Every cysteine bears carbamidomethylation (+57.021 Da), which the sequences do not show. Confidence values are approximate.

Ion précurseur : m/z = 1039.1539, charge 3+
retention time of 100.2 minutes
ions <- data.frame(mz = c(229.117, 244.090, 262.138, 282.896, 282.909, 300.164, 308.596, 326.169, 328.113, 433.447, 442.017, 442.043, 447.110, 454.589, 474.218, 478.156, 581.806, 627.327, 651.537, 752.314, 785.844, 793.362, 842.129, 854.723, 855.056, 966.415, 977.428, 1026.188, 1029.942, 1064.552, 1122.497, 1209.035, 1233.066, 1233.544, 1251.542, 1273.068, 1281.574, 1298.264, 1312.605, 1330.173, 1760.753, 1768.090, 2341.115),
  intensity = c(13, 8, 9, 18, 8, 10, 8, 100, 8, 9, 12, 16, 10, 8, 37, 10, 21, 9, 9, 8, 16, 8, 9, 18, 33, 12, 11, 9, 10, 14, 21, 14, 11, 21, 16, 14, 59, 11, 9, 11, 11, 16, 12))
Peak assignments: y2 +DK 262.138 | y4 +PD 474.218 | y10 1122.497 | y11 +E 1251.542 | y23++ 1233.066 | y24++ +P 1281.574 | b2 +VE 229.117 | b3 +P 326.169 | y11-H2O 1233.544 | y24-NH3++ 1273.068 | b25-H2O++ 1312.605 | int. EN 244.090 | int. NGK 300.164 | int. PDD 328.113
Best match: VEPLDPPEGSSPGEQVFVEGYENGKPDDK, 90%
Modifications: none
Molecular formula: C136H203N33O51
Precursor error: +3.0 ppm
Matched intensity: 48%
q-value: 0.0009
Protein: Tyrosine--tRNA ligase (YARS1, A0A671U9R7)
Protein positions: 480-508
Species: Sparus aurata
Order not fixed by the main ion series: V1-E2, L4-D5, P7-V18, G20-K25, P26-D27, D28-K29

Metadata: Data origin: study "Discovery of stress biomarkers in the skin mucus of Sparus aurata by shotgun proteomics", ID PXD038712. The specimen is from Sparus aurata. Sample details: material: skin mucus; treatment: hypoxia. The digest was prepared with trypsin. MS used: Q Exactive.